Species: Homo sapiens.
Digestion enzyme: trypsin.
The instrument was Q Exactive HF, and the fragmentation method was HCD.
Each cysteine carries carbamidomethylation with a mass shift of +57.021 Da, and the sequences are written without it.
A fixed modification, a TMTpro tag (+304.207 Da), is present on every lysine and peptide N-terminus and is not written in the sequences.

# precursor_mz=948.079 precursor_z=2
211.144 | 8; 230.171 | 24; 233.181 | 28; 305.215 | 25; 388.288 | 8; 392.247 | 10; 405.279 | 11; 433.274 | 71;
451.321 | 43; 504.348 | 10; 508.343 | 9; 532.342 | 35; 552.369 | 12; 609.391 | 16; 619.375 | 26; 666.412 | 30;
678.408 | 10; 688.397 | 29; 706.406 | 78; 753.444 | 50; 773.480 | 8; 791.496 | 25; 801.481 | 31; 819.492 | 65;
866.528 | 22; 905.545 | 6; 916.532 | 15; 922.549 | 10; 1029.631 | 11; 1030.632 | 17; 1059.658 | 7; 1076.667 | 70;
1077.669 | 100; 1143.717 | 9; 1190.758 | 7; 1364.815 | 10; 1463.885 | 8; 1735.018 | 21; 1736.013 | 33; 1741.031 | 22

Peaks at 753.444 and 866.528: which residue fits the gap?
The spacing of 113.084 matches leucine or isoleucine (L/I), whose residue mass is 113.084.

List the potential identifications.
QVSSIPIISGGTK
Conf.: confident
Not ruled out: -

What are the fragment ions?
211.14 = internal IP, 305.22 = cleaved tag, 405.28 = a1, 433.27 = b1, 451.32 = y1, 504.35 = a2, 532.34 = b2, 552.37 = y2, 609.39 = y3, 619.38 = b3, 666.41 = y4, 678.41 = a4, 688.40 = b4-H2O, 706.41 = b4, 753.44 = y5, 791.50 = a5, 801.48 = b5-H2O, 819.49 = b5, 866.53 = y6, 1029.63 = b7, 1076.67 = y8

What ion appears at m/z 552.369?
mz=552.369; ion=y2; description=the last 2 residues (TK), charge 1+